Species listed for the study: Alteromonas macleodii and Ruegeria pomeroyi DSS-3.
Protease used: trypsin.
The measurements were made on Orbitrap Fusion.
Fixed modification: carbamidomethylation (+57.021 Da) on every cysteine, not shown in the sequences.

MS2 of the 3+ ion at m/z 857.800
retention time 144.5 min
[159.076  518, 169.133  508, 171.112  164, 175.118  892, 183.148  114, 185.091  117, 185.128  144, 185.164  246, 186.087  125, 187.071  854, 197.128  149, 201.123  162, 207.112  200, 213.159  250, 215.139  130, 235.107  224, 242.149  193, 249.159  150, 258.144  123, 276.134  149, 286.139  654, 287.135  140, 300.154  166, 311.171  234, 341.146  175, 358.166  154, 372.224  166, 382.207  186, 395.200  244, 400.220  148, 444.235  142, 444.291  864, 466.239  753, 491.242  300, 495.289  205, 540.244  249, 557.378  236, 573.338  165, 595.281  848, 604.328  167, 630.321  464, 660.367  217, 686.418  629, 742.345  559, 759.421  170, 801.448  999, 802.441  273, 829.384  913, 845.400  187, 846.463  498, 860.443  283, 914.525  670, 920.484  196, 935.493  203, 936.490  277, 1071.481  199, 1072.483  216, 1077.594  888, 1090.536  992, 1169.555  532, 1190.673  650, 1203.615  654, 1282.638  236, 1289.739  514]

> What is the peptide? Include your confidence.
GAFSPVAPAGDQAIVLYLDELGLVR
How sure: 99%

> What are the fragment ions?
{"y1 +R": 175.118, "y4 +GLV": 444.291, "y5 +L": 557.378, "y6 +E": 686.418, "y7 +D": 801.448, "y8 +L": 914.525, "y9 +Y": 1077.594, "y10 +L": 1190.673, "y11 +V": 1289.739, "b3 +GAF": 276.134, "b7": 630.321, "b13": 1169.555, "b14 +I": 1282.638, "internal ELG": 300.154, "internal PAGD": 341.146}

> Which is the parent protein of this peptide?
Membrane protein, putative (SPO2749, Q5LPV0, Ruegeria pomeroyi), residues 505 to 529.

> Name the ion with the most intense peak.
Assignment for m/z 801.448: y7, i.e. the last 7 residues (DELGLVR), charge 1+.